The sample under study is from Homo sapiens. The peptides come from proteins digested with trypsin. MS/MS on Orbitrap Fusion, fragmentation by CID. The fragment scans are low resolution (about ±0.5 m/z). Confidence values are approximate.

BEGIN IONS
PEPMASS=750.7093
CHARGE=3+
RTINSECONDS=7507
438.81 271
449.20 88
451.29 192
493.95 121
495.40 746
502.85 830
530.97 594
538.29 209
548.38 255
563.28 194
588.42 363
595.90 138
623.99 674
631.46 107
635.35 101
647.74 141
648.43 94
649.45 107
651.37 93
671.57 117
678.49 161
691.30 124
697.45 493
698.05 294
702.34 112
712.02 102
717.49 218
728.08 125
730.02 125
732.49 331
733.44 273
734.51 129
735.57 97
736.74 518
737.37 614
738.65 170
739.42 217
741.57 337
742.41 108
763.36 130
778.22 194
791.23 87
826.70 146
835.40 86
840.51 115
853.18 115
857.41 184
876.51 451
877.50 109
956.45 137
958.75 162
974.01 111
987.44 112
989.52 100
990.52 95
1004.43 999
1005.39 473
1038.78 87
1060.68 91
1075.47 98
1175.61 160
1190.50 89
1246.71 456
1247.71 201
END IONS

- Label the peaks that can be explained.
  449.20 is y3 | 563.28 is y4 | 691.30 is y5 | 778.22 is y6 | 1004.43 is y8 | 502.85 is y8(2+) | 1075.47 is y9 | 538.29 is y9(2+) | 1190.50 is y10 | 595.90 is y10(2+) | 631.46 is y11(2+) | 648.43 is b3 | 763.36 is b4 | 876.51 is b5 | 989.52 is b6 | 1060.68 is b7 | 530.97 is b7(2+) | 1175.61 is b8 | 588.42 is b8(2+) | 1246.71 is b9 | 623.99 is b9(2+) | 737.37 is b11(2+) | 958.75 is b15(2+) | 1038.78 is b16(2+) | 987.44 is y8-NH3 | 728.08 is b11-H2O(2+) | 835.40 is b13-H2O(2+) | 877.50 is b5 isotope | 1005.39 is y8 isotope | 1247.71 is b9 isotope

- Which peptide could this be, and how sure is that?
  [+304.2071]-TLEDILADAPESQNNC[+57.0215]R
How sure: confident, 99%

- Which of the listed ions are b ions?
  b3, b4, b5, b6, b7, b8, b9, b11, b15 and b16.

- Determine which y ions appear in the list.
  y3, y4, y5, y6, y8, y9, y10 and y11.

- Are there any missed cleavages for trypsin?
  Count: 0.

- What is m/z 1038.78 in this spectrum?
  The m/z 1038.78 peak is b16(2+), meaning the first 16 residues (TLEDILADAPESQNNC), charge 2+.